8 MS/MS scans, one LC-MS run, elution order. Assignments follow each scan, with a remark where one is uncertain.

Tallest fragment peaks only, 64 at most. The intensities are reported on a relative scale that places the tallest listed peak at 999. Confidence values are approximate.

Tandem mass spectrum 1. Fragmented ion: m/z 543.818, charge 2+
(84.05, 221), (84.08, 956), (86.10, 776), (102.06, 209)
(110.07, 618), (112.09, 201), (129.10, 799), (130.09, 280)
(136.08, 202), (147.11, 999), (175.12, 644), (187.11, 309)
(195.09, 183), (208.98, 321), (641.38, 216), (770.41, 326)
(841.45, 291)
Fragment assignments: -
Call: unidentified
Measured neutral mass: 1085.621 Da

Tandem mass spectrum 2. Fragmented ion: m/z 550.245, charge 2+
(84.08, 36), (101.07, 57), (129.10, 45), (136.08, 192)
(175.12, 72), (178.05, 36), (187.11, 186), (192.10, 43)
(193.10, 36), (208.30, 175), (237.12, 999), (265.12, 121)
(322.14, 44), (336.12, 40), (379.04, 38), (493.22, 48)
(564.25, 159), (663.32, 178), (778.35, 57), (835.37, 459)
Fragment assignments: 175.12 y1+; 493.22 y4+; 564.25 y5+; 663.32 y6+; 778.35 y7+; 835.37 y8+; 265.12 b2+; 322.14 b3+; 237.12 a2+; 336.12 internal YGD; 136.08 imm(Y)
Call: TYGDVATGC(cam)R
Match confidence: secure
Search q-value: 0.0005 | Protein: Laminin subunit beta-3 (LAMB3, Q13751) | Taxon: Homo sapiens | Measured neutral mass: 1098.475 Da

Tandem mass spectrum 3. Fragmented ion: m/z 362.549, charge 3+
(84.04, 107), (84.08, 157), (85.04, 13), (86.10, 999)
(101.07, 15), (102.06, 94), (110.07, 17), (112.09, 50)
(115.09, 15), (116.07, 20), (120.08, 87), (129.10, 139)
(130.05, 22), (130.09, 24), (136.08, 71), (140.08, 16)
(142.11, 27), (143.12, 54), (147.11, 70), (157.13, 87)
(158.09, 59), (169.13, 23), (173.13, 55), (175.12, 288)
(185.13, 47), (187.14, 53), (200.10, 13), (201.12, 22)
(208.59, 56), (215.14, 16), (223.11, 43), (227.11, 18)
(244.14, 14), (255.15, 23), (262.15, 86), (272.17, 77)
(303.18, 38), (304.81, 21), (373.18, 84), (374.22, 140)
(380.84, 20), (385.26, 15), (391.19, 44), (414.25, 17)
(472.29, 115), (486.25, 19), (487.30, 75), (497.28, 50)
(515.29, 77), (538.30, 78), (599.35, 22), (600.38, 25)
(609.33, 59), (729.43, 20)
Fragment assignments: 175.12 y1+; 303.18 y2+; 374.22 y3+; 487.30 y4+; 600.38 y5+; 729.43 y6+; 486.25 b4+; 599.35 b5+; 158.09 y1-NH3+; 201.12 a2+; 157.13 internal LA-CO; 185.13 internal LA; 200.10 internal AQ; 84.04 imm(E-H2O); 84.08 imm(K-NH3); 86.10 imm(L/I); 101.07 imm(Q); 102.06 imm(E); 112.09 imm(R-NH3)
Call: LDKELLAQR
Match confidence: secure
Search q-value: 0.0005 | Protein: Cingulin (CGN, Q9P2M7) | Taxon: Homo sapiens | Measured neutral mass: 1084.625 Da

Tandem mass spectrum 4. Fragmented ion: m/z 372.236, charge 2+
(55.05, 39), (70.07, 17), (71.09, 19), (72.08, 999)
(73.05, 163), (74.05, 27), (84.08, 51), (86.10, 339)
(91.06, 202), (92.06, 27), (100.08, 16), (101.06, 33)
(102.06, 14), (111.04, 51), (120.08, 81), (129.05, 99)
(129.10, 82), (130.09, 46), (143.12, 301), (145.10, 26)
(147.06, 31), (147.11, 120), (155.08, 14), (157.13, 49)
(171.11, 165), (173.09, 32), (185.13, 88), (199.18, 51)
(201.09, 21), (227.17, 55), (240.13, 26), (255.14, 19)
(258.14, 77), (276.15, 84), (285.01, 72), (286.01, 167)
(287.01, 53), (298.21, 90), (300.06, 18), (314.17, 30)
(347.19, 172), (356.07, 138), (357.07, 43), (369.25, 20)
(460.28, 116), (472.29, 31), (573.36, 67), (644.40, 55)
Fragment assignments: 147.11 y1+; 276.15 y2+; 347.19 y3+; 460.28 y4+; 573.36 y5+; 644.40 y6+; 171.11 b2+; 129.10 y1-H2O+; 130.09 y1-NH3+; 258.14 y2-H2O+; 143.12 a2+; 157.13 internal AI-CO; 173.09 internal AE-CO; 185.13 internal AI; 199.18 internal IL-CO; 201.09 internal AE; 227.17 internal IL; 298.21 internal AIL; 314.17 internal LAE; 369.25 internal AILA; 72.08 imm(V); 84.08 imm(K-NH3); 86.10 imm(L/I); 102.06 imm(E)
Call: VAILAEK
Match confidence: secure
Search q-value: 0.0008 | Measured neutral mass: 742.457 Da

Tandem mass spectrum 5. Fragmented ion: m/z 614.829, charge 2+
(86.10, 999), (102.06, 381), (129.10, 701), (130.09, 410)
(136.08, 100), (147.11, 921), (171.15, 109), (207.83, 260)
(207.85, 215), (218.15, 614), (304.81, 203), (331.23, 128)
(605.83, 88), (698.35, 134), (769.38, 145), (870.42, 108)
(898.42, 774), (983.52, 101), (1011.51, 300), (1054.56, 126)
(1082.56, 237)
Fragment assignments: 147.11 y1+; 218.15 y2+; 331.23 y3+; 898.42 b7+; 1011.51 b8+; 1082.56 b9+; 129.10 y1-H2O+; 130.09 y1-NH3+; 870.42 a7+; 605.83 precursor-H2O++; 86.10 imm(L/I); 102.06 imm(E)
Call: TVRM(ox)QEHLAK
Match confidence: probable
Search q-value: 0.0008 | Protein: Deleted in lung and esophageal cancer protein 1 (DLEC1, Q9Y238) | Taxon: Homo sapiens | Measured neutral mass: 1227.643 Da

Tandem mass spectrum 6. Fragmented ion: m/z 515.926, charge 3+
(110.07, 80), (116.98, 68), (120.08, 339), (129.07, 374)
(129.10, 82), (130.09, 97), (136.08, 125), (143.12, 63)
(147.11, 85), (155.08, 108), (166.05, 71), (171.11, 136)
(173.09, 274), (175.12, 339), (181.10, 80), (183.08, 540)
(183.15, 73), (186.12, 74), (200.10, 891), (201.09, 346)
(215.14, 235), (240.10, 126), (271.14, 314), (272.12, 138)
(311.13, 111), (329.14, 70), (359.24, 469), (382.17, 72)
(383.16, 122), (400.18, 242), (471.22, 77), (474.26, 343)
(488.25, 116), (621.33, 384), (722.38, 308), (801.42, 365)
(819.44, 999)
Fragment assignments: 175.12 y1+; 359.24 y3+; 474.26 y4+; 621.33 y5+; 722.38 y6+; 819.44 y7+; 200.10 b2+; 271.14 b3+; 400.18 b4+; 471.22 b5+; 183.08 b2-NH3+; 382.17 b4-H2O+; 383.16 b4-NH3+; 173.09 internal AE-CO; 201.09 internal AE; 272.12 internal AEA; 311.13 internal QAE-H2O; 329.14 internal QAE; 120.08 imm(F)
Call: AQAEAQQPTFDALR
Match confidence: secure
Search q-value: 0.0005 | Protein: Plectin (PLEC, Q15149) | Taxon: Homo sapiens | Measured neutral mass: 1544.756 Da

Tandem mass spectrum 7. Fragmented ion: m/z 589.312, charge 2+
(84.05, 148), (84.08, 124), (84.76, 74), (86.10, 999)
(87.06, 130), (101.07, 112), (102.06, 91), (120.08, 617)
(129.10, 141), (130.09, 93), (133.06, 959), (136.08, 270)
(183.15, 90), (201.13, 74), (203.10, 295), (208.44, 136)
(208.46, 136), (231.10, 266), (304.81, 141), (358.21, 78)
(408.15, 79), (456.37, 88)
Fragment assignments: -
Call: no reliable match
Measured neutral mass: 1176.609 Da

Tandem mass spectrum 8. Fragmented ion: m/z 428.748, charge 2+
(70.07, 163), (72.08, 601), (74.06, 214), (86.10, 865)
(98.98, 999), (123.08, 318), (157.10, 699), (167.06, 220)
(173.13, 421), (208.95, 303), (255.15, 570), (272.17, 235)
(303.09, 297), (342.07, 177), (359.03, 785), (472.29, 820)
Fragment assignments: 272.17 y2+; 472.29 y4+; 157.10 b2+; 255.15 y2-NH3+; 70.07 imm(P); 72.08 imm(V); 74.06 imm(T)
Call: VGVEVTPR
Match confidence: probable
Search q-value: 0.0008 | Protein: Isoform 3 of SWI/SNF-related matrix-associated actin-dependent regulator of chromatin subfamily D member 2 (SMARCD2, Q92925-3) | Taxon: Homo sapiens | Measured neutral mass: 855.481 Da

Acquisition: The sample comes from Homo sapiens. Digestion was done with trypsin. Tandem mass spectra were obtained on Q Exactive HF by means of HCD fragmentation.